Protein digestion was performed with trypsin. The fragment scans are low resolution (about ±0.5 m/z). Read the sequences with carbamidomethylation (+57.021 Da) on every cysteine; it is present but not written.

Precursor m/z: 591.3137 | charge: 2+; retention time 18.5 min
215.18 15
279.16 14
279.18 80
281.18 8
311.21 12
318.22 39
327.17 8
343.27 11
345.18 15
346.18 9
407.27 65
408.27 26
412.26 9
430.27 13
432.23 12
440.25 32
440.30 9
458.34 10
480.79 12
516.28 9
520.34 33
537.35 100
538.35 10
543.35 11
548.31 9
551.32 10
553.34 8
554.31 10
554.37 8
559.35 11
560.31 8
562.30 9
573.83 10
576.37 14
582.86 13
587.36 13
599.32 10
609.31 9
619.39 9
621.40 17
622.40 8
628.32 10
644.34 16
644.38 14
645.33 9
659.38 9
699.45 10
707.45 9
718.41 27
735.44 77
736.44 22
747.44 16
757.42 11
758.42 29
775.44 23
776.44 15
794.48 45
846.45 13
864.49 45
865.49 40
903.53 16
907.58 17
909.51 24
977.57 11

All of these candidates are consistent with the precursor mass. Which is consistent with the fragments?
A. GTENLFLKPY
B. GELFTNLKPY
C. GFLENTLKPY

Answer: C
Matches among the b and y ions: 5 for A, 7 for B and 12 for C.

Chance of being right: 99%
Peak assignments: 279.18 = y2, 281.18 = b5^2, 311.21 = y5^2, 318.22 = b3, 407.27 = y3, 520.34 = y4, 543.35 = b5-H2O, 621.40 = y5, 622.40 = y5 M+1, 644.34 = b6-H2O, 718.41 = y6-NH3, 735.44 = y6, 736.44 = y6 M+1, 757.42 = b7-H2O, 758.42 = b7-NH3, 775.44 = b7, 776.44 = b7 M+1, 846.45 = y7-H2O, 864.49 = y7, 903.53 = b8, 977.57 = y8